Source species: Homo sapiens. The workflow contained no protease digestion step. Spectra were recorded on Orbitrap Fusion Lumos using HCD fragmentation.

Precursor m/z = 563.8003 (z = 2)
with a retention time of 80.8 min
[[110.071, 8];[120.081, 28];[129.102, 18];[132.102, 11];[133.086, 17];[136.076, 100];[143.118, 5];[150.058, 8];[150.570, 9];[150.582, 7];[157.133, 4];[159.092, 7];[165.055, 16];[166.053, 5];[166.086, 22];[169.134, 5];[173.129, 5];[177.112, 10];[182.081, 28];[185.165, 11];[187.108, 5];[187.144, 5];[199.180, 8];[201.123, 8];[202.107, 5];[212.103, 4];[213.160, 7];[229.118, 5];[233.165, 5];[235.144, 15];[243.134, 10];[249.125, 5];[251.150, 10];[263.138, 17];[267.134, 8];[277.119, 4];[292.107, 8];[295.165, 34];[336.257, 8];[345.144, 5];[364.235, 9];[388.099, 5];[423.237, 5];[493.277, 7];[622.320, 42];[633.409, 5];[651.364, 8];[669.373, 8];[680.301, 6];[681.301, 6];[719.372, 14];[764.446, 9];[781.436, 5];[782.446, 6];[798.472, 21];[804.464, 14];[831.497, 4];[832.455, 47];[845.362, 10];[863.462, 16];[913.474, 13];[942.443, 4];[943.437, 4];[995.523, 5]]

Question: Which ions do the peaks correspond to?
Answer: y1 = 182.081 | y2 = 345.144 | b3 = 364.235 | b6 = 669.373 | b7 = 782.446 | b6-H2O = 651.364 | b7-H2O = 764.446 | a2 = 199.180 | imm. H = 110.071 | imm. F = 120.081 | imm. Y = 136.076

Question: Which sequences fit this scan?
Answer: ILHAFSIYY (almost certain)
Probably mixed in: HLLEEPIYL, 2+, precursor 563.81. Ions: y1 = 132.102 | b2 = 251.150 | y2 = 295.165 | b4 = 493.277 | b5 = 622.320 | b6 = 719.372 | b7 = 832.455 | b8 = 995.523